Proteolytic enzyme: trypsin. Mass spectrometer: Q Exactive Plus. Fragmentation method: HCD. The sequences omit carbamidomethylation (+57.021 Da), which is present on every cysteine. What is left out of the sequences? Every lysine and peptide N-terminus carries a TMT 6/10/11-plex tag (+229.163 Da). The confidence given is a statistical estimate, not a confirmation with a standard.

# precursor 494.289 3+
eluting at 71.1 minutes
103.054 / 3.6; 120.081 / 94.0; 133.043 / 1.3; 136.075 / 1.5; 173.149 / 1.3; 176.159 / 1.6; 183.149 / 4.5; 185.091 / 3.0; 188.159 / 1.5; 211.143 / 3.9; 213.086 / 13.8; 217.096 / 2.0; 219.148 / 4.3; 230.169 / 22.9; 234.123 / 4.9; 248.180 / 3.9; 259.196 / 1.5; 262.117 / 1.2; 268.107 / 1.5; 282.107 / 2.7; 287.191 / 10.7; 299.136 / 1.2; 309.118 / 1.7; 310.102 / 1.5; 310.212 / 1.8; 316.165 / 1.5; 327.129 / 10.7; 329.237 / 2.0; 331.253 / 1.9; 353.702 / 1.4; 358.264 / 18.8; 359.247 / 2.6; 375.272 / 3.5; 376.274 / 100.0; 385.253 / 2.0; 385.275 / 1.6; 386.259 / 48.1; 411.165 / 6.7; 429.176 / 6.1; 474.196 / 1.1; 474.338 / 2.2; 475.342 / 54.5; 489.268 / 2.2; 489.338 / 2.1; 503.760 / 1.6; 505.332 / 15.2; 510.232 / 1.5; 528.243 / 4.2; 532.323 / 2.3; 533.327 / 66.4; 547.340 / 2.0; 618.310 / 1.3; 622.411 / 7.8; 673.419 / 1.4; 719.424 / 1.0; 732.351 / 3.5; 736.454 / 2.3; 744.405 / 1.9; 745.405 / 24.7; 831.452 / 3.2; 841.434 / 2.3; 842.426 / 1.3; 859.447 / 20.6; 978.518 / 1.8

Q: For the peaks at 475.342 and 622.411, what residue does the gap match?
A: Gap of 147.069 observed, consistent with residue mass 147.068 for phenylalanine (F).

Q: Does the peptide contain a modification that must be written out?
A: Modifications to report: none.

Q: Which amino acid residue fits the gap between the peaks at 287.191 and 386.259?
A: The difference is 99.068, which corresponds to valine (V), residue mass 99.068.

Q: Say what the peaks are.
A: 120.081 (imm(F)), 185.091 (internal PD-CO), 213.086 (internal PD), 230.169 (tag ion), 234.123 (internal NF-CO), 259.196 (a1), 262.117 (internal NF), 287.191 (b1), 327.129 (internal PDN), 358.264 (a2), 359.247 (y1-NH3), 376.274 (y1), 386.259 (b2), 474.196 (internal FPDN), 475.342 (y2), 505.332 (a3), 533.327 (b3), 622.411 (y3), 719.424 (y4-NH3), 736.454 (y4), 745.405 (b5), 831.452 (a6), 841.434 (b6-H2O), 842.426 (b6-NH3), 859.447 (b6)

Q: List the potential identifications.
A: GVFPDNFVK
Assignment confidence: 99%

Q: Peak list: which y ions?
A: y1, y2, y3 and y4.

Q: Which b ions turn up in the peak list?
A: b1, b2, b3, b5 and b6.